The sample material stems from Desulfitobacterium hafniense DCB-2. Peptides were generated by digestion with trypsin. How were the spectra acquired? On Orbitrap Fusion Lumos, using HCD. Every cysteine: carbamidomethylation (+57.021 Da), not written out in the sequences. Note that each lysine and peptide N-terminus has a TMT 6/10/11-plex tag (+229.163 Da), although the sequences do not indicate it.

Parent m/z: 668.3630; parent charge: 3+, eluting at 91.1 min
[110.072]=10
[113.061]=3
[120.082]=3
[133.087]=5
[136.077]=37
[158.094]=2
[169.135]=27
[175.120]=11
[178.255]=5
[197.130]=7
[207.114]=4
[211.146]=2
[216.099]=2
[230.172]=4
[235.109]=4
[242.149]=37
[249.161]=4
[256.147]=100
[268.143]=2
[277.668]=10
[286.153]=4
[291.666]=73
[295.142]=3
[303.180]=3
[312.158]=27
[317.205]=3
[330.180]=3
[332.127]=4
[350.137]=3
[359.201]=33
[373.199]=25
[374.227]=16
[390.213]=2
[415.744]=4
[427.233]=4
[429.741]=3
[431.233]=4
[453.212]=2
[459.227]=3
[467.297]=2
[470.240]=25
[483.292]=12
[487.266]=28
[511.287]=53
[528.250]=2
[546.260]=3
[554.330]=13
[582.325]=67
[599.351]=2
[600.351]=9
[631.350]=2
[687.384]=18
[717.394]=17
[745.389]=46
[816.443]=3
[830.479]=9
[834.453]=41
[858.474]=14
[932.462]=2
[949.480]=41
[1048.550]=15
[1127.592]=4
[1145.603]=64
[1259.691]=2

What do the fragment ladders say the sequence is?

In neutral form, the 3+ precursor at m/z 668.3630 has a mass of 2002.067 Da.

Beginning at water plus a proton (19.018), read the y ions from the C-terminus:
y1 175.120: +156.102 = R
y2 303.180: +128.060 = Q
y3 390.213: +87.033 = S
y4 487.266: +97.053 = P
y5 600.351: +113.085 = L/I
y6 687.384: +87.033 = S
y7 834.453: +147.069 = F
y8 949.480: +115.027 = D
y9 1048.550: +99.070 = V
y10 1145.603: +97.053 = P
The last y ion falls 857.47 short of MH+, which corresponds to a gap (residues unknown)

The b ions, taken from the N-terminus, build up from a proton (1.007):
b1 317.205: +316.198 = S with the terminal +229.16
b2 374.227: +57.022 = G
b3 511.287: +137.060 = H
b4 582.325: +71.038 = A
b5 745.389: +163.064 = Y
b6 858.474: +113.085 = L/I

SGHAYIPVDFSLPSQR is the matched peptide, and its calculated mass is 2002.048 Da. The mass differences alone cannot distinguish L from I.

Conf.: high, 99%
Annotated peaks: 256.147 = b3^2 | 291.666 = b4^2 | 582.325 = b4 | 1145.603 = y10 | 511.287 = b3 | 745.389 = b5 | 834.453 = y7 | 949.480 = y8 | 136.077 = Y immonium | 487.266 = y4 | 312.158 = internal-PVD | 169.135 = internal-PV-28 | 470.240 = y4-17 | 373.199 = b5^2 | 687.384 = y6 | 717.394 = a5 | 374.227 = b2 | 1048.550 = y9 | 858.474 = b6 | 554.330 = a4 | 483.292 = a3 | 175.120 = y1 | 110.072 = H immonium | 600.351 = y5 | 830.479 = a6 | 197.130 = internal-PV | 1127.592 = y10-18 | 230.172 = cleaved tag | 235.109 = internal-AY | 286.153 = y2-17 | 332.127 = internal-DFS-18 | 207.114 = internal-AY-28 | 120.082 = F immonium | 429.741 = b6^2 | 546.260 = internal-PVDFS | 317.205 = b1 | 459.227 = internal-PVDF | 350.137 = internal-DFS | 816.443 = y7-18 | 303.180 = y2 | 211.146 = internal-IP | 216.099 = internal-SQ | 390.213 = y3 | 932.462 = y8-17 | 158.094 = y1-17